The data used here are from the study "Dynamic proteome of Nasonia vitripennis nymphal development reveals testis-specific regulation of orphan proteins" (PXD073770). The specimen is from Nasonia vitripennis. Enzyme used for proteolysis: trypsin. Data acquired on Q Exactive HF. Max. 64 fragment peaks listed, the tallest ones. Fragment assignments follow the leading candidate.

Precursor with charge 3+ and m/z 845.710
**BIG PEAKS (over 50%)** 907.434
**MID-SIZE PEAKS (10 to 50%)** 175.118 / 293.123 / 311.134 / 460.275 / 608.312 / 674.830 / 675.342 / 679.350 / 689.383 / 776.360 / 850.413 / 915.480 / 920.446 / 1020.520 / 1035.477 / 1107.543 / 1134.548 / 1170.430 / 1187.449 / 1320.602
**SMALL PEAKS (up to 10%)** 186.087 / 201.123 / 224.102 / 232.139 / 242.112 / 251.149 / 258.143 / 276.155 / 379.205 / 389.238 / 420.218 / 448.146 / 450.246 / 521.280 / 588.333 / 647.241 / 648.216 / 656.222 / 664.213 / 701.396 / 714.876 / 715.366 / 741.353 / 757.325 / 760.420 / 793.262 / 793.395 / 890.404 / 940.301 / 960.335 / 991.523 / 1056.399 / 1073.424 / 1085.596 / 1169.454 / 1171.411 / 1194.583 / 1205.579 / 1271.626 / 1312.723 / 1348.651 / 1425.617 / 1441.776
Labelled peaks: 175.118 is y1; 186.087 is internal-NA; 201.123 is internal-SL; 224.102 is internal-PGS-H2O; 232.139 is y2; 242.112 is internal-PGS; 258.143 is internal-SLG; 379.205 is y3; 450.246 is y4; 521.280 is y5; 608.312 is y6; 674.830 is y15^2; 679.350 is y7; 776.360 is y8-NH3; 793.395 is y8; 850.413 is y9; 890.404 is y10-NH3; 907.434 is y10; 960.335 is b10; 1020.520 is y11; 1107.543 is y12; 1169.454 is b12-H2O; 1170.430 is b12-NH3; 1187.449 is b12; 1194.583 is y13; 1348.651 is y15
Putative IDs: {"GGDNNSGNEDLNPGSSLGGNASAAFGR": 0.99}
PTMs: none | Share of listed intensity explained: 53% | Species: Nasonia vitripennis | Residues whose order the peaks leave open: G1-D10, L11-N12, P13-G14